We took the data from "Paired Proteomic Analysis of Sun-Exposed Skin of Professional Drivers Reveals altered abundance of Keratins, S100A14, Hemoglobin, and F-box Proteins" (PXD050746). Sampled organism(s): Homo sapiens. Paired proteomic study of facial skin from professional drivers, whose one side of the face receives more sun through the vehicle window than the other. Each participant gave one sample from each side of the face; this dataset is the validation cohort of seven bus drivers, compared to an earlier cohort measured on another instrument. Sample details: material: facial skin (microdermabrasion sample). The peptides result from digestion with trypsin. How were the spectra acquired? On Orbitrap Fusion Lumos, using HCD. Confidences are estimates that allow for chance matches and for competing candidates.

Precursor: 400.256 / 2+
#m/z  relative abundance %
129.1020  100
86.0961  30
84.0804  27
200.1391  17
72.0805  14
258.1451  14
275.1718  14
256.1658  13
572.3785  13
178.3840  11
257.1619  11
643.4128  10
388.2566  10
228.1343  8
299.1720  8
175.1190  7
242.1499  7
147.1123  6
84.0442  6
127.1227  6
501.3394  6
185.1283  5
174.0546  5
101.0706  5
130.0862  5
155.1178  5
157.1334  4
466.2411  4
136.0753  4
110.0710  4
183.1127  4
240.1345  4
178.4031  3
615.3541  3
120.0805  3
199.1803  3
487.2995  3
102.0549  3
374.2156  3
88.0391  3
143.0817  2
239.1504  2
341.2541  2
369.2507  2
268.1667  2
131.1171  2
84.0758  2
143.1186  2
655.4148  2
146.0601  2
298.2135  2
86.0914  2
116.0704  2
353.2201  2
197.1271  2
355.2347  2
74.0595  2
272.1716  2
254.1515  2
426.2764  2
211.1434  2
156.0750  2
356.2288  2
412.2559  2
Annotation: Imm-V at 72.0805 | Imm-Q-NH3 at 84.0442 | Imm-K-NH3 at 84.0804 | Imm-L/I at 86.0961 | Imm-Q at 101.0706 | a1 at 129.1020 | y1-NH3 at 130.0862 | internal AA at 143.0817 | y1 at 147.1123 | internal AL-CO at 157.1334 | internal AL at 185.1283 | a2 at 200.1391 | b2 at 228.1343 | internal IQ at 242.1499 | internal AAL at 256.1658 | y2-H2O at 257.1619 | y2-NH3 at 258.1451 | y2 at 275.1718 | internal ALI at 298.2135 | b3 at 299.1720 | internal LIQ at 355.2347 | internal AALI at 369.2507 | y3 at 388.2566 | b4 at 412.2559 | y4 at 501.3394 | y5 at 572.3785 | y6 at 643.4128
Peptide call: (cam)-VAALIQK
Confidence in the match: 90%
Chemical formula: C36H66N10O10 | Calculated monoisotopic mass: 798.4963 Da | Bonds covered: 6 of 6 | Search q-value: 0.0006 | Stretches of unproven order: none